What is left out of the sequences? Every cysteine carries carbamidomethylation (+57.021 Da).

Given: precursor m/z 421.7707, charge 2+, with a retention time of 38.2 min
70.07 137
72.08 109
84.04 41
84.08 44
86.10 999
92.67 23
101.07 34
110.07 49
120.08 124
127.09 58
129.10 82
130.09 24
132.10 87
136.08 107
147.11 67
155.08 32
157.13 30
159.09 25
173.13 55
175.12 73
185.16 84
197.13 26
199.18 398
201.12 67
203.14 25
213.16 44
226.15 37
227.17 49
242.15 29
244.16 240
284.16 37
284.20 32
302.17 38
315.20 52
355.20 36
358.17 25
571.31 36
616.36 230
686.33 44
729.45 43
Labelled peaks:
147.11,y1 +K
244.16,y2 +P
315.20,y3 +A
616.36,y6 +SLT
729.45,y7 +I
227.17,b2 +LI
129.10,y1-H2O
130.09,y1-NH3
226.15,y2-H2O
199.18,a2
173.13,IS-CO internal
201.12,IS internal
284.16,SLT-H2O internal
302.17,SLT internal
70.07,P immonium
84.08,K-NH3 immonium
86.10,L/I immonium
Best match: LISLTAPK (high)
Formula: C39H71N9O11 | Theoretical neutral mass: 841.5273 Da | Precursor error: -0.5 ppm | Share of listed intensity explained: 69% | From protein: NAD(P)H-hydrate epimerase (NAXE, Q8NCW5) | Residues: 238-245 | Protein's organism: Homo sapiens | Specificity: one end was not made by the enzyme

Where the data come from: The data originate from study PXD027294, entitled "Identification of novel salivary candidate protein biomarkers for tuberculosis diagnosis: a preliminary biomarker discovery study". The sample material stems from Homo sapiens. Sample conditions: material: saliva. Proteolytic enzyme: trypsin. Data were collected with HCD fragmentation on Q Exactive.